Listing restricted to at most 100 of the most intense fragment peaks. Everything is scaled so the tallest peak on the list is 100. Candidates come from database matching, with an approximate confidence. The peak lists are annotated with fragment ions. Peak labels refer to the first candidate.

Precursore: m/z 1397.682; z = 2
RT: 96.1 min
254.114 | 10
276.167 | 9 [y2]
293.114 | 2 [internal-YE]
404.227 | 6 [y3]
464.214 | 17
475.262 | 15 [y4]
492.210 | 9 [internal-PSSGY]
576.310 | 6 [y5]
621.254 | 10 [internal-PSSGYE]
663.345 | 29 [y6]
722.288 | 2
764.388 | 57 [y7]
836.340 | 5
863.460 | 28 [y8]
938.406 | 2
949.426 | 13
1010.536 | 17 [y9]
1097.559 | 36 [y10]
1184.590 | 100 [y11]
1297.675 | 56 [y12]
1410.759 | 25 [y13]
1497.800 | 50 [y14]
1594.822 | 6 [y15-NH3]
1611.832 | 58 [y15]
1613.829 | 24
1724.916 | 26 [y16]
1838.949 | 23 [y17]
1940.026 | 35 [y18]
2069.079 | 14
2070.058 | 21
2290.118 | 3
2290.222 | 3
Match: FSPSSGYETNLNSLLSSFVTSTAQTR (almost certain, 99%)
Formula: C121H188N32O44; Share of listed intensity explained: 84%; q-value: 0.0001; Measured neutral mass: 2793.349 Da; Order taken from the database: F1-E8, T25-R26

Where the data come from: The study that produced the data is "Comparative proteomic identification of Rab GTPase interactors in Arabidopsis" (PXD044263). In terms of species, the sample is from Arabidopsis thaliana. Recorded for this sample: strain: Col-0; material: roots; treatment: naphthyl acetic acid; dose: 5 µM; time: 3 days after treatment (17 days growth); medium: 0.3x Murashige and Skoog, 1% sucrose, liquid; extract: anti-GFP co-immunoprecipitation of crosslinked microsomes. Proteins were proteolysed with trypsin. The mass spectrometer was Q Exactive.